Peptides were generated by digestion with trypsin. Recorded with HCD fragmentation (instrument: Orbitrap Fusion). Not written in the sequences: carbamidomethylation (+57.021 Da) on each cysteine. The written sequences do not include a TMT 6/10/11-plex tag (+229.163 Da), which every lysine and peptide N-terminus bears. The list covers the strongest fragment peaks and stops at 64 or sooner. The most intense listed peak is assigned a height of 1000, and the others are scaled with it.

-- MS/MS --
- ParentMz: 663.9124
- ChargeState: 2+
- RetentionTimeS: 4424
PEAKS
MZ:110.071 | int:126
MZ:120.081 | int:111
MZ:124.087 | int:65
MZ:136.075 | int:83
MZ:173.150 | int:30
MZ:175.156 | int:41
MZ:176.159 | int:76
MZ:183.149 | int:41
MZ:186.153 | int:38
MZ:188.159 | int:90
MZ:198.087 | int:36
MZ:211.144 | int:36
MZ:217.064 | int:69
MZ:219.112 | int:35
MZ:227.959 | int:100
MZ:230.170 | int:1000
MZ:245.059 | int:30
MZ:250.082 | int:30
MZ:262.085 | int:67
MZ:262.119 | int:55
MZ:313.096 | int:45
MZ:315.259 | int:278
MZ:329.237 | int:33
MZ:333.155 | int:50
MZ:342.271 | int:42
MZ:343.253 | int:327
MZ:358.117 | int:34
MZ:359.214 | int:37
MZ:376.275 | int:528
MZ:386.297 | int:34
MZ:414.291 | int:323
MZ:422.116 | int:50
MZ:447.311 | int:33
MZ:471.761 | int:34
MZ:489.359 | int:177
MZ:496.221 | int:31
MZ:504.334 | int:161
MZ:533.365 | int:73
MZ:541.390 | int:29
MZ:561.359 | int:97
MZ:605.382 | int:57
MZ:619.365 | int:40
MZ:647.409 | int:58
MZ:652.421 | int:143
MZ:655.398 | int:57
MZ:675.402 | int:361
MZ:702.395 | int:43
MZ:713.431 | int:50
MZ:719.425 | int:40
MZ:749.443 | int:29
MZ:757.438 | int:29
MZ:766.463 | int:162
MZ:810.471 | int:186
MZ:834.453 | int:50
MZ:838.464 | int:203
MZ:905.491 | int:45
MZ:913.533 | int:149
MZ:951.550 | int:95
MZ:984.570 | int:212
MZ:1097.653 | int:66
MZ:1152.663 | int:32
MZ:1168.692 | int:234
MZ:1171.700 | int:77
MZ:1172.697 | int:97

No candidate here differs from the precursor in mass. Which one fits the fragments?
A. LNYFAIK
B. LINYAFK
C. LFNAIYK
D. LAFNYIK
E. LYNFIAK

Selected: D, LAFNYIK.

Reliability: very strong, 99%
Fragment ions: 120.08 (immonium F), 136.08 (immonium Y), 219.11 (int(AF)), 230.17 (cleaved tag), 262.12 (int(FN)), 315.26 (a1), 333.16 (int(AFN)), 343.25 (b1), 376.28 (y1), 386.30 (a2), 414.29 (b2), 489.36 (y2), 496.22 (int(AFNY)), 533.37 (a3), 561.36 (b3), 647.41 (a4), 652.42 (y3), 655.40 (precursor-NH3^2), 675.40 (b4), 749.44 (y4-NH3), 766.46 (y4), 810.47 (a5), 838.46 (b5), 913.53 (y5), 951.55 (b6), 984.57 (y6)